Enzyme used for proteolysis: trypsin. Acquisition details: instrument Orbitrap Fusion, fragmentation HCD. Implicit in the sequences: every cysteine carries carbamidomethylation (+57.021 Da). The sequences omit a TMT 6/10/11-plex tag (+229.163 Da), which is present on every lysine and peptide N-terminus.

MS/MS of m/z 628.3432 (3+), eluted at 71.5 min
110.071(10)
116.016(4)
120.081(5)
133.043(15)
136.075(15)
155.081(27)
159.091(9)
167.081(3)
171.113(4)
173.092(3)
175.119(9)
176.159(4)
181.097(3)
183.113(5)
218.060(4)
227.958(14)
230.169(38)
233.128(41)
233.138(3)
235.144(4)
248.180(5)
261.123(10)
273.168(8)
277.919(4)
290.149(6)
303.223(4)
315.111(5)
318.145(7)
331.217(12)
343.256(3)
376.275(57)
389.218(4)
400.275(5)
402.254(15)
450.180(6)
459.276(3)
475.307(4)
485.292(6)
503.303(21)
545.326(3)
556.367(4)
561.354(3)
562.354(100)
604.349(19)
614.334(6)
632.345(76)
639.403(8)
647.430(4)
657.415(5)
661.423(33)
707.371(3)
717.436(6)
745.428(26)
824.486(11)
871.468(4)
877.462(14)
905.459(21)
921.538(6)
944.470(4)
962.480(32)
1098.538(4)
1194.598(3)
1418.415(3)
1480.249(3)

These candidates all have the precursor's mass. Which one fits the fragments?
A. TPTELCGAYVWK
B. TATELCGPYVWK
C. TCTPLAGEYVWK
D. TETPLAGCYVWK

Answer: B, TATELCGPYVWK.

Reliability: 0.99
What each peak is: 133.043 -> imm. C(cam) | 136.075 -> imm. Y | 155.081 -> GP internal | 159.091 -> imm. W | 173.092 -> AT internal | 218.060 -> CG internal | 230.169 -> intact tag | 233.128 -> PY-CO internal | 261.123 -> PY internal | 273.168 -> y2-NH3++ | 303.223 -> a1 | 315.111 -> CGP internal | 318.145 -> GPY internal | 331.217 -> b1 | 376.275 -> y1 | 402.254 -> b2 | 475.307 -> a3 | 485.292 -> b3-H2O | 503.303 -> b3 | 545.326 -> y2-NH3 | 562.354 -> y2 | 604.349 -> a4 | 614.334 -> b4-H2O | 632.345 -> b4 | 661.423 -> y3 | 717.436 -> a5 | 745.428 -> b5 | 824.486 -> y4 | 877.462 -> a6 | 905.459 -> b6 | 921.538 -> y5 | 944.470 -> b7-H2O | 962.480 -> b7